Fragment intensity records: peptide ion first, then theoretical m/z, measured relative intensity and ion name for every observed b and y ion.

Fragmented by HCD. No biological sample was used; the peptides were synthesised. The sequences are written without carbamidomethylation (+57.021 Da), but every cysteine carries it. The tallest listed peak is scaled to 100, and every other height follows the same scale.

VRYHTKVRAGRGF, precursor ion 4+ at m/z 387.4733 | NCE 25
166.086	9	y1
223.108	1	y2
256.177	6	b2
278.653	25	b4++
329.177	7	b5++
331.198	29	y9+++
332.188	3	y6++
347.542	5	b8+++
371.221	3	b9+++
376.884	8	y10+++
379.209	2	y3
381.722	29	y7++
393.224	2	b6++
419.240	5	b3
431.239	7	y11+++
436.230	2	y4
445.770	55	y8++
461.269	6	b12+++
483.272	12	y12+++
496.293	100	y9++
507.267	4	y5
520.809	11	b8++
556.299	17	b4
564.823	3	y10++
646.355	3	y11++
663.369	5	y6

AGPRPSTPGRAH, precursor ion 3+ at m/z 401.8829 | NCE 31
129.066	11	b2
156.077	7	y1
191.614	3	b4++
227.114	2	y2
240.140	3	b5++
269.148	57	y5++
283.656	3	b6++
319.672	2	y6++
334.180	3	b7++
382.220	12	b4
383.215	4	y3
440.236	26	y4
489.267	6	b10++
489.765	5	y9++
537.289	100	y5
538.291	60	y10++
566.305	21	b6
566.802	42	y11++
638.337	2	y6
667.352	13	b7
725.369	2	y7
822.422	5	y8

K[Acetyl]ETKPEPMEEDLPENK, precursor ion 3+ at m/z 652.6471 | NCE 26
147.113	7	y1
201.105	6	b3++
244.129	5	y4++
261.156	13	y2
300.155	2	b2
313.679	3	b5++
378.200	16	b6++
390.198	2	y3
426.727	46	b7++
487.251	100	y4
492.247	7	b8++
529.298	86	b4
556.768	16	b9++
600.335	26	y5
601.274	94	y10++
621.290	7	b10++
626.351	2	b5
678.803	10	b11++
714.322	15	y12++
715.362	34	y6
735.345	2	b12++
755.393	99	b6
844.405	47	y7
852.446	2	b7
973.447	53	y8
983.487	27	b8
1104.488	12	y9
1112.529	12	b9
1201.541	34	y10
1356.599	14	b11

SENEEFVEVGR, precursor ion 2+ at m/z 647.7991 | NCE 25
175.119	4	y1
217.082	54	b2
232.140	51	y2
331.125	20	b3
331.209	31	y3
460.167	26	b4
460.251	79	y4
482.740	2	y8++
539.762	24	y9++
559.320	69	y5
589.210	16	b5
604.283	2	y10++
706.388	100	y6
736.278	9	b6
835.347	7	b7
835.431	71	y7
964.389	3	b8
964.473	28	y8
1063.458	3	b9
1078.516	46	y9